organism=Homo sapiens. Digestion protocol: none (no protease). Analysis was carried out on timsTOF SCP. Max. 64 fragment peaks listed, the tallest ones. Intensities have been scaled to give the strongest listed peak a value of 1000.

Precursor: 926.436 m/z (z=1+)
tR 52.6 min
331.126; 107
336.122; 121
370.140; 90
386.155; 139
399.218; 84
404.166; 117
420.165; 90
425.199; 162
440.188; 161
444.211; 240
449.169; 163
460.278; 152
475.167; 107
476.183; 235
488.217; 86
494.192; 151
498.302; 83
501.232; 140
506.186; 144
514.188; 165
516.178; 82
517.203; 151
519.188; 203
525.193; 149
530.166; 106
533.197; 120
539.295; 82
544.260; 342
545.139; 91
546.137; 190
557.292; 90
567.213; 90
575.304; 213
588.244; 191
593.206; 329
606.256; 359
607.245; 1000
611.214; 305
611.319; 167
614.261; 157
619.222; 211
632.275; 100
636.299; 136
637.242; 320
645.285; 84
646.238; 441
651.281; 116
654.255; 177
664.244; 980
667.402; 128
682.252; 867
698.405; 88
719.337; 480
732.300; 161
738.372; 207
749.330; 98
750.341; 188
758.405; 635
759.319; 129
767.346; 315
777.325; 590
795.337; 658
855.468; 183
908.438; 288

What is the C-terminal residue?
Leucine or isoleucine (L/I).

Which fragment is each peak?
y5 = 460.278; y6 = 575.304; y7 = 738.372; b6 = 611.214; b7 = 682.252; b8 = 795.337; y6-H2O = 557.292; b6-H2O = 593.206; b7-H2O = 664.244; b8-H2O = 777.325; a7 = 654.255; a8 = 767.346; int DGSA = 331.126; int YDG = 336.122

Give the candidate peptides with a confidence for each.
- GMYDGSALI, probability 0.99

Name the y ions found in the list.
y5, y6 and y7.

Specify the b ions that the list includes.
b6, b7 and b8.